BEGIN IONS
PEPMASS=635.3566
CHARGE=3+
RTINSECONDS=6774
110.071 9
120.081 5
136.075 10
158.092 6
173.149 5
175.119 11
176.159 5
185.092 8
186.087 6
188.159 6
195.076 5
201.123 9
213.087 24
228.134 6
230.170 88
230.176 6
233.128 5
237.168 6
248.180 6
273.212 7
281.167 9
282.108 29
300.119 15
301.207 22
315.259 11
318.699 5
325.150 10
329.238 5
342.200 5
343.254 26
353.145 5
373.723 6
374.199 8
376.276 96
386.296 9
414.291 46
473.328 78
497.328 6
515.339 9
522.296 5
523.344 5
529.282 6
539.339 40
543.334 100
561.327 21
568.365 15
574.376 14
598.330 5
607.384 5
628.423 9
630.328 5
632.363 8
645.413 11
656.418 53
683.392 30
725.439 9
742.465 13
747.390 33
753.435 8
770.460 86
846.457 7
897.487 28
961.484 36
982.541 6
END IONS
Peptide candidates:
- [+229.1629]-IAM[+15.9949]ADVDLNAATPK[+229.1629] | 99%
Modifications: a TMT 6/10/11-plex tag on the N-terminus, oxidation on M3 and a TMT 6/10/11-plex tag on K14
Chemical formula: C77[13C]8H144N18[15N]2O26S
Calculated mass: 1903.0490 Da
Precursor mass error: -0.6 ppm
Share of listed intensity explained: 48%
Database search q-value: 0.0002
Measured neutral mass: 1903.048 Da
Order not shown by the fragments: L8-A10
Assigned peaks: 230.17 = intact tag, 237.17 = y2^2, 315.26 = a1, 343.25 = b1, 376.28 = y1, 386.30 = a2, 414.29 = b2, 473.33 = y2, 497.33 = b3-64, 561.33 = b3, 568.37 = b4-64, 574.38 = y3, 632.36 = b4, 645.41 = y4, 683.39 = b5-64, 747.39 = b5, 846.46 = b6, 897.49 = b7-64, 961.48 = b7

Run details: The sample was prepared from Sus scrofa domesticus. Recorded for this sample: material: lung tissue; tmt mix: control and hydrogen sulfide inhalation lung samples; fraction: fraction 4. enzyme=trypsin. Instrument and fragmentation method: Orbitrap Fusion Lumos, HCD.